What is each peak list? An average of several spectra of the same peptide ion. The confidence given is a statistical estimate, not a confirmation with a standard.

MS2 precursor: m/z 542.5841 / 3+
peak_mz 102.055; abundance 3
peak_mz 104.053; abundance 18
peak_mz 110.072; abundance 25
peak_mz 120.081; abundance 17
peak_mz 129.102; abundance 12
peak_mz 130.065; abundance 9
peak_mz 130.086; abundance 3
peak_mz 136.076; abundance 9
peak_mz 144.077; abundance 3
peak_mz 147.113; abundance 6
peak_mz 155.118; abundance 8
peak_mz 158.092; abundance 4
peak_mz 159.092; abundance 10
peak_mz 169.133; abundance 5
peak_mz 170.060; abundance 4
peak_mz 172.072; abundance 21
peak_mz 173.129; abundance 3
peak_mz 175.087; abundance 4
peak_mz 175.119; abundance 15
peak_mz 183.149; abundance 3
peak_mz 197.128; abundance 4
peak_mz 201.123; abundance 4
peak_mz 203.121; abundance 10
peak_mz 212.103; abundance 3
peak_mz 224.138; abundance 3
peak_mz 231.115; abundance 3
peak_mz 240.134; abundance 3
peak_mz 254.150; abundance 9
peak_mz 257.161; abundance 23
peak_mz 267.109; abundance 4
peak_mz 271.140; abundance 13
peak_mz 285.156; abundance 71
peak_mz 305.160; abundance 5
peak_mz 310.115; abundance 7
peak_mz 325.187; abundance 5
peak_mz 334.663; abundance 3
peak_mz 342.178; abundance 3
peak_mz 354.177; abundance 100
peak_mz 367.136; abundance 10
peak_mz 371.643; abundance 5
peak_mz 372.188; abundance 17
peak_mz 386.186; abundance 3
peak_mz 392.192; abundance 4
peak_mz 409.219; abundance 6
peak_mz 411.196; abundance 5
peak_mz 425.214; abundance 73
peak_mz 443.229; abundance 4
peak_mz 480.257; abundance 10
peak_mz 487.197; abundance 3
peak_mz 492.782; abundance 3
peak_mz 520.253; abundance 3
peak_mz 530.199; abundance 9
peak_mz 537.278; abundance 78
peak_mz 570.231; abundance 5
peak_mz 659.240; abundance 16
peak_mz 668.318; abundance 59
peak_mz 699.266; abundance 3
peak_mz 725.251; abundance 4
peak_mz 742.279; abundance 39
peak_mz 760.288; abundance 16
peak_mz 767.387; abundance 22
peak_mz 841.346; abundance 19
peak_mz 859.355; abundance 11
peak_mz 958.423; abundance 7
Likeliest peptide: (carb)-EHGYETVVMGASFR [99%]
PTMs: carbamylation on the N-terminus; Share of listed intensity explained: 58%; Protein: Transaldolase B (talB, P0A870); Species: Escherichia coli; Stretches of unproven order: E1-H2, S12-F13
Matched peaks:
peak_mz 102.055; abundance 3; annotation imm. E
peak_mz 104.053; abundance 18; annotation imm. M
peak_mz 110.072; abundance 25; annotation imm. H
peak_mz 120.081; abundance 17; annotation imm. F
peak_mz 129.102; abundance 12; annotation none
peak_mz 130.065; abundance 9; annotation none
peak_mz 130.086; abundance 3; annotation none
peak_mz 136.076; abundance 9; annotation imm. Y
peak_mz 144.077; abundance 3; annotation none
peak_mz 147.113; abundance 6; annotation none
peak_mz 155.118; abundance 8; annotation none
peak_mz 158.092; abundance 4; annotation y1-NH3
peak_mz 159.092; abundance 10; annotation none
peak_mz 169.133; abundance 5; annotation none
peak_mz 170.060; abundance 4; annotation none
peak_mz 172.072; abundance 21; annotation none
peak_mz 173.129; abundance 3; annotation int. TV-CO
peak_mz 175.087; abundance 4; annotation none
peak_mz 175.119; abundance 15; annotation y1
peak_mz 183.149; abundance 3; annotation none
peak_mz 197.128; abundance 4; annotation none
peak_mz 201.123; abundance 4; annotation int. TV
peak_mz 203.121; abundance 10; annotation int. VM-CO
peak_mz 212.103; abundance 3; annotation none
peak_mz 224.138; abundance 3; annotation none
peak_mz 231.115; abundance 3; annotation int. VM
peak_mz 240.134; abundance 3; annotation none
peak_mz 254.150; abundance 9; annotation none
peak_mz 257.161; abundance 23; annotation none
peak_mz 267.109; abundance 4; annotation none
peak_mz 271.140; abundance 13; annotation none
peak_mz 285.156; abundance 71; annotation none
peak_mz 305.160; abundance 5; annotation y2-NH3
peak_mz 310.115; abundance 7; annotation b2
peak_mz 325.187; abundance 5; annotation none
peak_mz 334.663; abundance 3; annotation y6(2+)
peak_mz 342.178; abundance 3; annotation none
peak_mz 354.177; abundance 100; annotation none
peak_mz 367.136; abundance 10; annotation b3
peak_mz 371.643; abundance 5; annotation b6-H2O(2+)
peak_mz 372.188; abundance 17; annotation none
peak_mz 386.186; abundance 3; annotation none
peak_mz 392.192; abundance 4; annotation y3-NH3
peak_mz 409.219; abundance 6; annotation y3
peak_mz 411.196; abundance 5; annotation none
peak_mz 425.214; abundance 73; annotation y8-NH3(2+)
peak_mz 443.229; abundance 4; annotation none
peak_mz 480.257; abundance 10; annotation y4
peak_mz 487.197; abundance 3; annotation int. HGYE
peak_mz 492.782; abundance 3; annotation none
peak_mz 520.253; abundance 3; annotation y5-NH3
peak_mz 530.199; abundance 9; annotation b4
peak_mz 537.278; abundance 78; annotation y5
peak_mz 570.231; abundance 5; annotation none
peak_mz 659.240; abundance 16; annotation b5
peak_mz 668.318; abundance 59; annotation y6
peak_mz 699.266; abundance 3; annotation none
peak_mz 725.251; abundance 4; annotation none
peak_mz 742.279; abundance 39; annotation b6-H2O
peak_mz 760.288; abundance 16; annotation b6
peak_mz 767.387; abundance 22; annotation y7
peak_mz 841.346; abundance 19; annotation b7-H2O
peak_mz 859.355; abundance 11; annotation b7
peak_mz 958.423; abundance 7; annotation b8

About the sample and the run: Species sampled: Escherichia coli. MS/MS fragmentation: HCD.